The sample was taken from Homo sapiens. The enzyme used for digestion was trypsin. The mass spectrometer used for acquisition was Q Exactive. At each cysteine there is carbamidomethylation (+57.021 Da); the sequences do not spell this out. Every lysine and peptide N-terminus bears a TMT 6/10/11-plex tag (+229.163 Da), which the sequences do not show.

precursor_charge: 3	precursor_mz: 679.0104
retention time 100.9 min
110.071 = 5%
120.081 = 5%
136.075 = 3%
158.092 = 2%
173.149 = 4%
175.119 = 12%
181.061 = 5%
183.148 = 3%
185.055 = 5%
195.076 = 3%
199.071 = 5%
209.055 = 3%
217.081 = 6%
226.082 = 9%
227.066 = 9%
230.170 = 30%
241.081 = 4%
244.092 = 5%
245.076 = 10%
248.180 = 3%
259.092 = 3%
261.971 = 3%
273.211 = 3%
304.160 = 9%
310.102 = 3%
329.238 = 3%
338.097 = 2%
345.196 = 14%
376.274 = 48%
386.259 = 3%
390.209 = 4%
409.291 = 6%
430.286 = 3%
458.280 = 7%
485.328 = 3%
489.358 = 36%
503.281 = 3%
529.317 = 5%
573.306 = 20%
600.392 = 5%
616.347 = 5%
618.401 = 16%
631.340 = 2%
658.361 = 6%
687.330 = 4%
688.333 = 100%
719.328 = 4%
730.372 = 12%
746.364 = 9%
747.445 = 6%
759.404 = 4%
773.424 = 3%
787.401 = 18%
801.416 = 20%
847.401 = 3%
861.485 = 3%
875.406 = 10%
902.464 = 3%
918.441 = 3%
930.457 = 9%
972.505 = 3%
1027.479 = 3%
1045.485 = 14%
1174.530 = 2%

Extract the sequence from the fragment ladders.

The 3+ precursor ion, m/z 679.0104, has neutral mass 2034.009 Da.

y ions read from the C-terminal end; the starting point is water plus a proton (19.018):
y1 376.274: +357.256 = K(+229.16)
y2 489.358: +113.084 = L/I
y3 618.401: +129.043 = tentatively E
y4 747.445: +129.044 = E
y5 861.485: +114.040 = N
From the end of the y ladder to the whole peptide (MH+): 1173.53 = unidentified residues

b ions in order from the N-terminus, measured from a proton (1.007):
b1 345.196: +344.189 = D with the terminal +229.16
b2 458.280: +113.084 = L/I
b3 573.306: +115.026 = D
b4 688.333: +115.027 = D
b5 801.416: +113.083 = L/I
b6 930.457: +129.041 = E
b7 1045.485: +115.028 = D
b8 1174.530: +129.045 = E

So far the sequence reads DLDDLEDENE(129.043 Da)LK, with masses in place of the unread parts. Each L may be isoleucine.

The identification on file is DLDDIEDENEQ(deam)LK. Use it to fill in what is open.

129.043: Q(deam), 129.043 by calculation
The whole peptide comes to 2034.005 Da, against 2034.009 measured.

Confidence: high
Fragment annotation:
  376.274 y1
  489.358 y2
  618.401 y3
  747.445 y4
  861.485 y5
  345.196 b1
  458.280 b2
  573.306 b3
  688.333 b4
  801.416 b5
  930.457 b6
  1045.485 b7
  1174.530 b8
  600.392 y3-H2O
  1027.479 b7-H2O
  430.286 a2
  773.424 a5
  902.464 a6
  217.081 int ED-CO
  226.082 int EN-H2O
  227.066 int ED-H2O
  241.081 int EQ(deam)-H2O
  244.092 int EN
  245.076 int ED
  259.092 int EQ(deam)
  230.170 whole tag